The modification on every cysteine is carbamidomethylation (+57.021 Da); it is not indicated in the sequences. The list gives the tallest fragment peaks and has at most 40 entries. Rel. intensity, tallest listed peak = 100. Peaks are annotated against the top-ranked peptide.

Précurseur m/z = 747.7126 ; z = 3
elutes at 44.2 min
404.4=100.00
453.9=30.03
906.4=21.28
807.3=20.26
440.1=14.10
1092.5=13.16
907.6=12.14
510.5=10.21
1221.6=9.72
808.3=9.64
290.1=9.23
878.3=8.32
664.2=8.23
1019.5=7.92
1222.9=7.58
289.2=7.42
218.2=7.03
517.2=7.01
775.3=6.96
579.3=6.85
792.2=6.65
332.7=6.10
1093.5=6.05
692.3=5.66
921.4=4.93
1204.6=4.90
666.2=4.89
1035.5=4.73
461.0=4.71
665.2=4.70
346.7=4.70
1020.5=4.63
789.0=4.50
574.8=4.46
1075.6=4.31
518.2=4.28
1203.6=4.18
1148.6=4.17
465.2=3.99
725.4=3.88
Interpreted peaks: 692.3 -> y7 | 1092.5 -> y11 | 1221.6 -> y12 | 218.2 -> b2 | 906.4 -> b8 | 453.9 -> b8++ | 1020.5 -> b9 | 1203.6 -> y12-H2O | 289.2 -> a3 | 907.6 -> b8 isotope | 1093.5 -> y11 isotope
Best match: GCVLLSYLNETVTVSASLESV
Assignment confidence: 75%
Competing matches: another sequence or form, probability 25%
Measured neutral mass: 2240.116 Da

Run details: The origin of the sample is Homo sapiens. The digesting enzyme was trypsin. The data come from Orbitrap Fusion Lumos. Low-resolution MS/MS; allow 0.5 m/z on fragment masses.